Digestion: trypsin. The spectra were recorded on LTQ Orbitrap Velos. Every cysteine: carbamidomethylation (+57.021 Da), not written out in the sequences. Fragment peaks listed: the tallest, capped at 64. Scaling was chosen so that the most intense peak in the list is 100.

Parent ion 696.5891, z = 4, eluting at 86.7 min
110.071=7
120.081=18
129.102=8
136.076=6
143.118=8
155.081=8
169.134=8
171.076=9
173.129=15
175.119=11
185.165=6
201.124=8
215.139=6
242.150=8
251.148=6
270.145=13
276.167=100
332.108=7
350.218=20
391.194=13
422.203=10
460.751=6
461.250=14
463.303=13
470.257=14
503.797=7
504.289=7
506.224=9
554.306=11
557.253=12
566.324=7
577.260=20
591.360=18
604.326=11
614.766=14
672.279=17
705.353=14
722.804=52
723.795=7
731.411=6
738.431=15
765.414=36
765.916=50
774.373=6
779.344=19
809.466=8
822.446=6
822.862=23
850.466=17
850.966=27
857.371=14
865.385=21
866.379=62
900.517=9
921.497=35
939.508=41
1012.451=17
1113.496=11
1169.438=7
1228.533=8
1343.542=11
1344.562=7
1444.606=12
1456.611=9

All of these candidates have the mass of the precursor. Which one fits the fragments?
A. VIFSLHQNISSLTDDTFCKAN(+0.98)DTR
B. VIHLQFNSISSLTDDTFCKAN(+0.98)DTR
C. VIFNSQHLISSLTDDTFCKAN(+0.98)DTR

It is B, VIHLQFNSISSLTDDTFCKAN(+0.98)DTR.

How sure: 99%
Explained peaks:
imm. H 110.07
imm. F 120.08
int. SI-CO 173.13
y1 175.12
a2 185.17
int. SI 201.12
int. LT 215.14
int. LQ 242.15
int. IH 251.15
y2 276.17
int. TDD 332.11
b3 350.22
y3 391.19
b8-H2O^2+ 461.25
b4 463.30
b8^2+ 470.26
y4 506.22
y9^2+ 557.25
y5 577.26
b5 591.36
y10^2+ 614.77
y11^2+ 672.28
y6 705.35
y12^2+ 722.80
b6 738.43
y13^2+ 779.34
y14^2+ 822.86
y15-H2O^2+ 857.37
y7 865.39
y15^2+ 866.38
b8-H2O 921.50
b8 939.51
y8 1012.45
y9 1113.50
y10 1228.53
y11 1343.54
y12 1444.61